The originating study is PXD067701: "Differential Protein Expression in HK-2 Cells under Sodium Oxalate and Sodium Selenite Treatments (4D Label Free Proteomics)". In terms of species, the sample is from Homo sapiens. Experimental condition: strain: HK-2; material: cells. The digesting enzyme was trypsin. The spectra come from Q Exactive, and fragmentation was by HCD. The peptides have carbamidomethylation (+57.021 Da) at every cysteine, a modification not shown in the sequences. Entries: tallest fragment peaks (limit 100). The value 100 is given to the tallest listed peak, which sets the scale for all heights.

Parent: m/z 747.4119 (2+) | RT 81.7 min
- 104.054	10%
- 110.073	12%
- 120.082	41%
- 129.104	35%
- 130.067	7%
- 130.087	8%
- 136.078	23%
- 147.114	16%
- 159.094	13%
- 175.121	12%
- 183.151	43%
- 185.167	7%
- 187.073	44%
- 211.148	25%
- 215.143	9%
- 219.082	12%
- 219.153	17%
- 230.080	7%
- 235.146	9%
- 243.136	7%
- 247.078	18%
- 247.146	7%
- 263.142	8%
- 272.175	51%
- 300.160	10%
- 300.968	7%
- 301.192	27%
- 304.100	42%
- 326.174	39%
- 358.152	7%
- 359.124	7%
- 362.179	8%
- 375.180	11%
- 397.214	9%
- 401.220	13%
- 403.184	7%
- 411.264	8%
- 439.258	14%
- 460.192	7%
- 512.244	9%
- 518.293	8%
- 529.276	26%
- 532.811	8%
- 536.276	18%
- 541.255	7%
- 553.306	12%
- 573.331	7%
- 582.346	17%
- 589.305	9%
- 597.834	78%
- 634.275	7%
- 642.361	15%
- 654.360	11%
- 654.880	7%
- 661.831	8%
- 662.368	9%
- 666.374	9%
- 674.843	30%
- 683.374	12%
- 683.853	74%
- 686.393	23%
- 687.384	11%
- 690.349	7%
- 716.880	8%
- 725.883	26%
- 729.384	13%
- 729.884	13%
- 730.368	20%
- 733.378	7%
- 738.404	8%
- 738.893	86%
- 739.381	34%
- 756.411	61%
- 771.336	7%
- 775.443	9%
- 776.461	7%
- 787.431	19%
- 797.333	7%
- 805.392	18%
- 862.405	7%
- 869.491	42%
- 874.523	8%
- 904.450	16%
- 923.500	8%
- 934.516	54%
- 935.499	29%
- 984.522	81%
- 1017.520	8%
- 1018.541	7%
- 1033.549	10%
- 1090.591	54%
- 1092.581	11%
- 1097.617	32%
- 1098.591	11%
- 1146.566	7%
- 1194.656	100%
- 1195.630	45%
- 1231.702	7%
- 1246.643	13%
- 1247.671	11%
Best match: GELPLDINIQEPR
Probability: 99%
Other contenders: -
Formula: C65H108N18O22
Error: +13.8 ppm
Explained intensity: 39%
Backbone bonds with an ion: 11 of 12
From protein: Sideroflexin-3 (SFXN3, Q9BWM7)
Organism: Homo sapiens
Neutral mass: 1492.809 Da
Residues the ladder does not order: G1-E2
Matched peaks: {"y10": 1194.656, "precursor-NH3^2+": 738.893, "y8": 984.522, "y10^2+": 597.834, "y6": 756.411, "y2": 272.175, "b2": 187.073, "y7": 869.491, "int(PLD)": 326.174, "y6-NH3": 739.381, "y9": 1097.617, "y4": 529.276, "y5": 642.361, "int(LPLD)": 439.258, "y3": 401.220, "int(PLDIN)": 553.306, "y1": 175.121, "b3": 300.160, "b4": 397.214, "y4-NH3": 512.244, "b7": 738.404}